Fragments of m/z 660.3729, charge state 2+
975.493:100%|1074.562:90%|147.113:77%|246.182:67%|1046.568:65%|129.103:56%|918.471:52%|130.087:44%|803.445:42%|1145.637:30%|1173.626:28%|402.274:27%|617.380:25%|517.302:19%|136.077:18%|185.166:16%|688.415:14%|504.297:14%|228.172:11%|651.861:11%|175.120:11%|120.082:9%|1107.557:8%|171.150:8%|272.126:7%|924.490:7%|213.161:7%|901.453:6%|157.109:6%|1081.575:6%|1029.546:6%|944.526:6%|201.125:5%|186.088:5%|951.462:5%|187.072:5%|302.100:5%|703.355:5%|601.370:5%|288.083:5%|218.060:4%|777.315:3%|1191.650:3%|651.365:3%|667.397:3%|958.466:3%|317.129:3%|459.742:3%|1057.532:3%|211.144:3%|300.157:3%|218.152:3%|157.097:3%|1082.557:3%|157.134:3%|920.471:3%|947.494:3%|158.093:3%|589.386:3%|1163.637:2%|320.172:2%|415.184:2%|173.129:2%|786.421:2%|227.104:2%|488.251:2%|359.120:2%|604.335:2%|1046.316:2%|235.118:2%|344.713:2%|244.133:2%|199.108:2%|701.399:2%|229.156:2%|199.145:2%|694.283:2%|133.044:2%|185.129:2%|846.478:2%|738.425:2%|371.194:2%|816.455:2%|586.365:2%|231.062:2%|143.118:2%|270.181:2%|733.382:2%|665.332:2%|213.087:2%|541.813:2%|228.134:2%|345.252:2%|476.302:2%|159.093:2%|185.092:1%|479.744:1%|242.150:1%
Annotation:
ion	m/z
y1 +K	147.113
y2 +V	246.182
y3 +V	345.252
y4 +G	402.274
y5 +D	517.302
y8 +LAD	816.455
y11 +YAI	1163.637
b2 +RY	320.172
b4 +AI	504.297
b5 +L	617.380
b6 +A	688.415
b6(2+)	344.713
b7 +D	803.445
b8 +D	918.471
b8(2+)	459.742
b9 +G	975.493
b9(2+)	488.251
b10 +V	1074.562
b11 +V	1173.626
y1-H2O	129.103
y1-NH3	130.087
y2-H2O	228.172
y2-NH3	229.156
y11-H2O	1145.637
b7-NH3	786.421
b8-NH3	901.453
b9-NH3	958.466
b9-NH3(2+)	479.744
b10-NH3	1057.532
a4	476.302
a5	589.386
a9	947.494
a10	1046.568
precursor-H2O(2+)	651.365
precursor-NH3(2+)	651.861
internal GV	157.097
internal AI-CO	157.134
internal VV-CO	171.150
internal AI	185.129
internal AD	187.072
internal VV	199.145
internal DD	231.062
internal DGV	272.126
internal DDG	288.083
internal LAD	300.157
internal ADD	302.100
internal ADDG	359.120
internal DGVV	371.194
internal LADD	415.184
Imm-Y	136.077
Best match: RYAILADDGVVK
Confidence in the match: confident
Other candidates: nothing close
Modified residues: none; Precursor error: +5.1 ppm; Explained intensity: 83%; Bond coverage: 10 of 11; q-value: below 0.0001; Protein's organism: Arabidopsis thaliana; Stretches of unproven order: A3-I4

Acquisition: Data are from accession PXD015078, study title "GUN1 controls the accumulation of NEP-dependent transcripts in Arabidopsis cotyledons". The sample was taken from Arabidopsis thaliana. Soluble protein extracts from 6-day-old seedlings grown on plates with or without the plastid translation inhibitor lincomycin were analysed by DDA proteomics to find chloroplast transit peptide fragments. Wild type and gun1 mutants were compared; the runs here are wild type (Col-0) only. The sample: strain: Col-0; genotype: wild type; material: seedlings (cotyledons); treatment: lincomycin; time: 6 days after sowing; extract: soluble protein fraction. Digestion of the proteins employed trypsin. Instrument for these spectra: Q Exactive.